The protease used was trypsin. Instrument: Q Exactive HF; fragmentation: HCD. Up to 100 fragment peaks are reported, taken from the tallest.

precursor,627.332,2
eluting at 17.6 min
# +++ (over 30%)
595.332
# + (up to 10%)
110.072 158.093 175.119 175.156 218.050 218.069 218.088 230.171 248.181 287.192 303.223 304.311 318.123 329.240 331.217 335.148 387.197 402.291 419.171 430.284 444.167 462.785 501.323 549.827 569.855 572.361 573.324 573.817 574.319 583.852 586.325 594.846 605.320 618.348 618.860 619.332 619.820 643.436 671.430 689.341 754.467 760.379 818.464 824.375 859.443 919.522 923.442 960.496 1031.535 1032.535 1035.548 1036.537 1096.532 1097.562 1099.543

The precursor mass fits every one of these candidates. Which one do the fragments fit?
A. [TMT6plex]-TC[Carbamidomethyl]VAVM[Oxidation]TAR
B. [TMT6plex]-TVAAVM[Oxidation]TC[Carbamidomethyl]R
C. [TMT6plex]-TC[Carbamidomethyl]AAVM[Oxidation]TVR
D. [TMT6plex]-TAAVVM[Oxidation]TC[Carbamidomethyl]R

Select B ([TMT6plex]-TVAAVM[Oxidation]TC[Carbamidomethyl]R).

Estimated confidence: high, 99%
Labelled peaks:
175.119	y1
335.148	y2
824.375	y7
923.442	y8
331.217	b1
430.284	b2
501.323	b3
572.361	b4
671.430	b5
818.464	b6
919.522	b7
158.093	y1-17
318.123	y2-17
419.171	y3-17
689.341	y6-64
760.379	y7-64
859.443	y8-64
754.467	b6-64
303.223	a1
402.291	a2
643.436	a5
595.332	parent-64(2+)
230.171	intact tag